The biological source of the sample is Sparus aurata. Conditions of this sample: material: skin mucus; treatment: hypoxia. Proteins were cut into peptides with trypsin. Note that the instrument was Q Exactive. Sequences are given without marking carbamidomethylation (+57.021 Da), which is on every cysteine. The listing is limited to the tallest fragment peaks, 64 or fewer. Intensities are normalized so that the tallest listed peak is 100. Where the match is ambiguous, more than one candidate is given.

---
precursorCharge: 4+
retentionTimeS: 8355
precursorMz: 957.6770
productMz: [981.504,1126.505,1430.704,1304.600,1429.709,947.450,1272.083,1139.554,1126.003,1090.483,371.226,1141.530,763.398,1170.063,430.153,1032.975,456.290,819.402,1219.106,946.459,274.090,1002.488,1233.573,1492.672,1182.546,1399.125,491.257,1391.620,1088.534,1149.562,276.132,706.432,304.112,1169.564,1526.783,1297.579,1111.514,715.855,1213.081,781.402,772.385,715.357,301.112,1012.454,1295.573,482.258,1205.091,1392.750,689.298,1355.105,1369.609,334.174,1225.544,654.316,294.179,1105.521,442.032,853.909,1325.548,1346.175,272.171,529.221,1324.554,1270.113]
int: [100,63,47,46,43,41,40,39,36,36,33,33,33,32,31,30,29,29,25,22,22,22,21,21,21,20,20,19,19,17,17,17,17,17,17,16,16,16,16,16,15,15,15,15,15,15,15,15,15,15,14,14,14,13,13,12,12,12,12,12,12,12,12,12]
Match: DGQEVTSDVTSTDELADGDWYYQIHSHLEYTPR
Match probability: 0.90
Alternative assignments: none found
Formula: C166H239N43O62
Monoisotopic mass: 3826.6871 Da
Precursor error: -2.1 ppm
Share of listed intensity explained: 29%
Bond coverage: 14 of 32
Neutral mass: 3826.679 Da
Residues the ladder does not order: D1-Q3, T6-S11, D13-E14, G18-W20, Y22-I24, S26-T31, P32-R33
Explained peaks:
y2: 272.171
b3: 301.112
internal-TSD: 304.112
b4: 430.153
b5: 529.221
y12^2: 772.385
y13^2: 853.909
y8: 1002.488
y16^2: 1032.975
y17^2: 1090.483
y18^2: 1126.003
y18^2 M+1: 1126.505
y9: 1139.554
y19^2: 1182.546
y21-H2O^2: 1295.573
y21^2: 1304.600
y22^2: 1355.105